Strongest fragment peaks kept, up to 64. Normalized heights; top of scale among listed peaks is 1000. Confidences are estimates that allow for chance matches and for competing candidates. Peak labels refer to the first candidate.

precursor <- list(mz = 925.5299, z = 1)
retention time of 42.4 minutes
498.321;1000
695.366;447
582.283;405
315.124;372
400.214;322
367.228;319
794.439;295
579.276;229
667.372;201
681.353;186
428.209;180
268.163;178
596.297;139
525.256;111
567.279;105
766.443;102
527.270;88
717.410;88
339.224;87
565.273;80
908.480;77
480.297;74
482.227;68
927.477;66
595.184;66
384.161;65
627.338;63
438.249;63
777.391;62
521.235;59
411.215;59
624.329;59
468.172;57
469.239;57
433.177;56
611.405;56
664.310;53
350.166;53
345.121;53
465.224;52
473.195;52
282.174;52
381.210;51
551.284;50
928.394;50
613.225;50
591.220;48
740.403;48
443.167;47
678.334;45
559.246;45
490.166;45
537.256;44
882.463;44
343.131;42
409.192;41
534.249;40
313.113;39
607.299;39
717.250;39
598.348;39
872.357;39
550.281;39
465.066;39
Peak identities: 498.321 [y5+], 611.405 [y6+ +I], 315.124 [b3+ +AEN], 428.209 [b4+ +I], 525.256 [b5+ +P], 596.297 [b6+ +A], 695.366 [b7+ +V], 794.439 [b8+ +V], 579.276 [b6-NH3+], 678.334 [b7-NH3+], 777.391 [b8-NH3+], 400.214 [a4+], 667.372 [a7+], 766.443 [a8+], 908.480 [prec-NH3+], 268.163 [internal-PAV], 282.174 [internal-IPA], 367.228 [internal-PAVV]
Proposed peptide: AENIPAVVI [secure]
Chemical formula: C42H72N10O13
Monoisotopic mass: 924.5280 Da
Error: -5.8 ppm
Explained intensity: 58%
Cleavages seen: 6 of 8
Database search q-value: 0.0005
From protein: Proton-coupled zinc antiporter SLC30A1 (SLC30A1, Q9Y6M5)
Species: Homo sapiens
Neutral mass: 924.523 Da
Residues whose order the peaks leave open: A1-N3

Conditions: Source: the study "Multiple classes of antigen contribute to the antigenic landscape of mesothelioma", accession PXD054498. The sample derives from Homo sapiens. Recorded for this sample: material: pleural effusion cells; clinical group: epithelioid malignant pleural mesothelioma; extract: HLA class I peptides (W6/32 immunoprecipitation). No protease digestion was performed before the peptides were measured. The instrument in this experiment was Bruker Daltonics timsTOF series.